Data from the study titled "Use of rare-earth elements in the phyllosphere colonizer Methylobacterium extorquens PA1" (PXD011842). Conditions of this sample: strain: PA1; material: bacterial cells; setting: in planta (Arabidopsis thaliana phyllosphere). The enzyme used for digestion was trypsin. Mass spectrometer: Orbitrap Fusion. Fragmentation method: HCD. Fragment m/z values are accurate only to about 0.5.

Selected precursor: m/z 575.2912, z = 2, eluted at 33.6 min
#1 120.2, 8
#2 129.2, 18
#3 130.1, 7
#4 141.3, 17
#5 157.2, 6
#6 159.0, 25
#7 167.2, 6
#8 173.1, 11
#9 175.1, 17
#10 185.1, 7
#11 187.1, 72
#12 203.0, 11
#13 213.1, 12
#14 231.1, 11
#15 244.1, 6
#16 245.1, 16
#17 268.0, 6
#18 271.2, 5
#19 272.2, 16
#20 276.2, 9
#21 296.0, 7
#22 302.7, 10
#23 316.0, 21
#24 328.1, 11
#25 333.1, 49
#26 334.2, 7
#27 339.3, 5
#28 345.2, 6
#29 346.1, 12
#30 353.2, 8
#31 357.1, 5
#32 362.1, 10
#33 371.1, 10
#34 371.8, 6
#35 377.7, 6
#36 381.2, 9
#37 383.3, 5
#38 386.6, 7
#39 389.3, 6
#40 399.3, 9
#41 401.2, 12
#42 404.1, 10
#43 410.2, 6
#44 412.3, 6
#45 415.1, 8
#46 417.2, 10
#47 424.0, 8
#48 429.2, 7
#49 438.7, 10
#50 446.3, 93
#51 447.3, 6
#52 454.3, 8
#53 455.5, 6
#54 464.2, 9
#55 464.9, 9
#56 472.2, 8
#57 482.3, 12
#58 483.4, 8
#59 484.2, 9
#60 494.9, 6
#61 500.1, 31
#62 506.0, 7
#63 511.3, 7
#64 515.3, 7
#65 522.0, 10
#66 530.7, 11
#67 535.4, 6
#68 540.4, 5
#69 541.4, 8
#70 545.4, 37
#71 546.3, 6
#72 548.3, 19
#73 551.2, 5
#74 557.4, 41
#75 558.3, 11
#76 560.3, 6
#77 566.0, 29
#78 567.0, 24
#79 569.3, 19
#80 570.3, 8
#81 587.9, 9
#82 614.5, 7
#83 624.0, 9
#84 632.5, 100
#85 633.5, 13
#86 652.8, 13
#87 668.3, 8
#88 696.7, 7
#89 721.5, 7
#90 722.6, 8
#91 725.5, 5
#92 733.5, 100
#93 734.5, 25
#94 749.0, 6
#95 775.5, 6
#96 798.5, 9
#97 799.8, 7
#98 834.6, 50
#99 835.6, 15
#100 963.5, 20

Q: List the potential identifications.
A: ADETTSVLGTR
Reliability: confident, 99%
Also possible: nothing close

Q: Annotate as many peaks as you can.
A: y1 at 175.1, y2 at 276.2, y3 at 333.1, y4 at 446.3, y5 at 545.4, y6 at 632.5, y7 at 733.5, y8 at 834.6, y9 at 963.5, y9 2+ at 482.3, b2 at 187.1, b3 at 316.0, b4 at 417.2, y1-H2O at 157.2, y4-NH3 at 429.2, b5-H2O at 500.1, a2 at 159.0, y4 isotope at 447.3, y5 isotope at 546.3, y6 isotope at 633.5, y7 isotope at 734.5, y8 isotope at 835.6